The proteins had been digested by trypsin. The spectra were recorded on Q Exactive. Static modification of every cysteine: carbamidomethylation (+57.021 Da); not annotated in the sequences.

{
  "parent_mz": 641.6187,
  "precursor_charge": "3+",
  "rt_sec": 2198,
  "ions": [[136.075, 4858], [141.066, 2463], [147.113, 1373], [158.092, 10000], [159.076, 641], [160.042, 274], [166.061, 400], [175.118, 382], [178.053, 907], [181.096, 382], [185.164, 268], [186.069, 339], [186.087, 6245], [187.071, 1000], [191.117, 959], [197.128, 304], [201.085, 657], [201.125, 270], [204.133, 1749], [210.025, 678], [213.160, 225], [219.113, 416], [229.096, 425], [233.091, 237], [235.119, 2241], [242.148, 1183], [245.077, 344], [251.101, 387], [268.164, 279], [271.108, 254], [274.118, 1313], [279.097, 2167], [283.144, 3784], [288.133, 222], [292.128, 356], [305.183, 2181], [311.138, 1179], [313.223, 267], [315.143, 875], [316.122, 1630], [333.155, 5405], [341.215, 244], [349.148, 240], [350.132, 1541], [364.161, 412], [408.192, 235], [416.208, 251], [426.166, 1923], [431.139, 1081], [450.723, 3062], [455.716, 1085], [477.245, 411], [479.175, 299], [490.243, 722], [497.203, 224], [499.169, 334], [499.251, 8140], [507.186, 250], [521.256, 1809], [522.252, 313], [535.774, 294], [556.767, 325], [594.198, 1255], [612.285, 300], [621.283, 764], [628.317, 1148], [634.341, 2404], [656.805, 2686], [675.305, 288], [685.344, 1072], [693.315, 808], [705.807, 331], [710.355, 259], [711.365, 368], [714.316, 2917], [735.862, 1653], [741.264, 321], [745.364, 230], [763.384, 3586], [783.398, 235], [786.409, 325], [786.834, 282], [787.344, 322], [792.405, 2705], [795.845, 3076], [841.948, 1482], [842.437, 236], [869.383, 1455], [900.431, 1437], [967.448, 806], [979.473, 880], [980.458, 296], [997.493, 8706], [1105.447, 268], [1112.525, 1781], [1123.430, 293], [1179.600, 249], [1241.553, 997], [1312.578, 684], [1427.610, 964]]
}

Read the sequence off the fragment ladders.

Precursor neutral mass is 1921.834 Da (m/z 641.6187, charge state 3+).

y ladder, read from the C-terminal end, beginning with water plus a proton (19.018):
y1 147.113: +128.095 = K
y2 204.133: +57.020 = G
y3 305.183: +101.050 = T
y5 521.256: +216.073 = a gap that may be D + T, or E + S (this step gives no order)
y6 634.341: +113.085 = L/I
y7 763.384: +129.043 = E
y8 900.431: +137.047 = H
y9 997.493: +97.062 = P
y10 1112.525: +115.032 = D
y11 1241.553: +129.028 = E
y12 1312.578: +71.025 = A
y13 1427.610: +115.032 = D
The last y ion falls 495.23 short of MH+, which corresponds to a gap of unknown composition

Take a proton (1.007) as the start and read the b series from the N-terminus:
b2 186.087: +185.080 = a gap that may be A + N, or G + Q (this step gives no order)
b3 333.155: +147.068 = F

From b 333.155, y 1427.610 and the neutral mass: 163.08 = Y

Reading, N- to C-terminus: [gap 185.080]FYDAEDPHEL[gap 216.073]TGK (unresolved stretches are given as masses). Leu and Ile weigh the same, so both are written L.

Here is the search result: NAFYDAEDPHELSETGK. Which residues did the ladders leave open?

Gap 185.080 -> NA (185.080)
Gap 216.073 -> SE (216.075)
Total: 1921.833 Da calculated, 1921.834 Da from the precursor.

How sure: firm
Fragment assignments: 147.113 [y1]; 204.133 [y2]; 305.183 [y3]; 521.256 [y5]; 634.341 [y6]; 763.384 [y7]; 900.431 [y8]; 450.723 [y8++]; 997.493 [y9]; 499.251 [y9++]; 1112.525 [y10]; 556.767 [y10++]; 1241.553 [y11]; 621.283 [y11++]; 1312.578 [y12]; 656.805 [y12++]; 1427.610 [y13]; 714.316 [y13++]; 795.845 [y14++]; 869.383 [y15++]; 186.087 [b2]; 333.155 [b3]; 416.208 [y4-H2O]; 745.364 [y7-H2O]; 979.473 [y9-H2O]; 980.458 [y9-NH3]; 490.243 [y9-H2O++]; 612.285 [y11-H2O++]; 705.807 [y13-NH3++]; 786.834 [y14-H2O++]; 787.344 [y14-NH3++]; 315.143 [b3-H2O]; 158.092 [a2]; 141.066 [internal TG-H2O]; 159.076 [internal TG]; 187.071 [internal DA]; 191.117 [internal AF-CO]; 201.085 [internal AE]; 201.125 [internal LS]; 219.113 [internal AF]; 235.119 [internal PH]; 245.077 [internal ED]; 251.101 [internal YD-CO]; 279.097 [internal YD]; 283.144 [internal FY-CO]; 311.138 [internal FY]; 350.132 [internal YDA]; 364.161 [internal PHE]; 426.166 [internal FYD]; 431.139 [internal DAED]; 477.245 [internal PHEL]; 479.175 [internal YDAE]; 497.203 [internal AFYD]; 693.315 [internal PHELSE]; 136.075 [immonium Y]